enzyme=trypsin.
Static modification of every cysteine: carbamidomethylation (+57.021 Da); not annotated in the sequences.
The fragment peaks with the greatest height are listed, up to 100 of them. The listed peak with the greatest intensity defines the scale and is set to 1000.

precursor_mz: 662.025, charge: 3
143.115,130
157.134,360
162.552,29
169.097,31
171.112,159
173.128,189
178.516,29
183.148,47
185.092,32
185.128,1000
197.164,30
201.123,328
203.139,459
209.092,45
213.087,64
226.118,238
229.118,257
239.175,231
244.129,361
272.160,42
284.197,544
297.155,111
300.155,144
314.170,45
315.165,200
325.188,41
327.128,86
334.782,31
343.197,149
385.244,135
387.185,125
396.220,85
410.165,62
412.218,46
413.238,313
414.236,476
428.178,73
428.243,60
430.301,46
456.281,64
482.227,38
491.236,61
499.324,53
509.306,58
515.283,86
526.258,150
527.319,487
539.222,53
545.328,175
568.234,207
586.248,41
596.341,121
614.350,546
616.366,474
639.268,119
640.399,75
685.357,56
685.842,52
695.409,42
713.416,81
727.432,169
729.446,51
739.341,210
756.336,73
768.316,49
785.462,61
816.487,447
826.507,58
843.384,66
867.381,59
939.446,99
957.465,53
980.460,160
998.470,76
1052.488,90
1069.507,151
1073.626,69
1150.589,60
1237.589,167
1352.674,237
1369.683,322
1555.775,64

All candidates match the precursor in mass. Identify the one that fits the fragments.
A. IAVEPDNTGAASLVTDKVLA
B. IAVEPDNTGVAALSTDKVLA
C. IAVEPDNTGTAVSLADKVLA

Which one? C, IAVEPDNTGTAVSLADKVLA. Matched b and y ions by option: 6 for A, 6 for B and 11 for C.

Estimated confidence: very strong
Matched peaks: b2 = 185.13, y13-H2O 2+ = 614.35, b3 = 284.20, y5-H2O = 527.32, int ADKV = 414.24, y6 = 616.37, y2 = 203.14, y8 = 816.49, int DK = 244.13, a2 = 157.13, int SL = 201.12, b4 = 413.24, int VE = 229.12, int ADK = 315.17, int SL-CO = 173.13, y5 = 545.33, b13-H2O = 1237.59, b10-H2O = 980.46, int AV = 171.11, b11 = 1069.51, int DKV = 343.20, int AVE = 300.16, a4 = 385.24, int SLAD = 387.19, b11-NH3 = 1052.49, int PDN = 327.13, b10 = 998.47, int PDNT = 428.18, int PD = 213.09, int DKVL = 456.28, y7 = 729.45, y4 = 430.30, int TAV = 272.16, int PDNTGT = 586.25, int PD-CO = 185.09